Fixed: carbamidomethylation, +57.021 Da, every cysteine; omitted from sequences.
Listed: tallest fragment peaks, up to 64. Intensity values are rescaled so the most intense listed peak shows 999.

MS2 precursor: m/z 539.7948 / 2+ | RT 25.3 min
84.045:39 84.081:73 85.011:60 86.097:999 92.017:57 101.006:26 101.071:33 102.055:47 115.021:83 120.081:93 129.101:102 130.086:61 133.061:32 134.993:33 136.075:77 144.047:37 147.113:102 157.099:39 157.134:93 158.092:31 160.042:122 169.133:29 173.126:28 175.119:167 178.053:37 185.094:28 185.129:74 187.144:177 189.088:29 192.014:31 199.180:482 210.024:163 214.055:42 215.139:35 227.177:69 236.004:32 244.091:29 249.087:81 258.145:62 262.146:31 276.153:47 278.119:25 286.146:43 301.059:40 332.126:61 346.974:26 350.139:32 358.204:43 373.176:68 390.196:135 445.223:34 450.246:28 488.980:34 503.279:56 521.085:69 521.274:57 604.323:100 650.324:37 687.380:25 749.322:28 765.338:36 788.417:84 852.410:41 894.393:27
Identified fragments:
- E-H2O immonium, 84.05
- K-NH3 immonium, 84.08
- L/I immonium, 86.10
- E immonium, 102.06
- y1-H2O, 129.10
- y1-NH3, 130.09
- y1, 147.11
- internal-IT-CO, 187.14
- a2, 199.18
- internal-IT, 215.14
- b2, 227.18
- internal-NE, 244.09
- internal-TM(+15.99), 249.09
- y2-H2O, 258.15
- y2, 276.15
- y3-NH3, 373.18
- y3, 390.20
- y4, 503.28
- y5, 604.32
- y7, 852.41
Suggested sequence: LITM(+15.99)TINEK
Confidence in the match: confident, 99%
Competing matches: -
Modifications: oxidation on M4
Precursor error: +1.0 ppm
Bonds covered: 6 of 8
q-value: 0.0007
From protein: Neurofibromin (Nf1, Q04690)
Protein positions: 1980-1988
Species: Mus musculus
Order taken from the database: T3-M4

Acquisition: Sample: Mus musculus. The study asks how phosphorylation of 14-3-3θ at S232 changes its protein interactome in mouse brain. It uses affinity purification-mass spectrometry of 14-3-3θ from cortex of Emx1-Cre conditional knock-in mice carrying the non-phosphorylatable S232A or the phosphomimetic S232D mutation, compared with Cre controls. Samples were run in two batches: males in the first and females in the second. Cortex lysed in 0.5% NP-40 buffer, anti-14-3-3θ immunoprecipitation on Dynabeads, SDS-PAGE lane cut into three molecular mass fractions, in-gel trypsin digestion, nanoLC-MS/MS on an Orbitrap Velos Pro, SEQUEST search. Recorded for this sample: material: cerebral cortex; genotype: 14-3-3θ S232A knock-in; sex: male; time: 3 months of age; extract: anti-14-3-3θ immunoprecipitation. Peptides were generated by digestion with trypsin. Measured on LTQ Orbitrap Velos (HCD).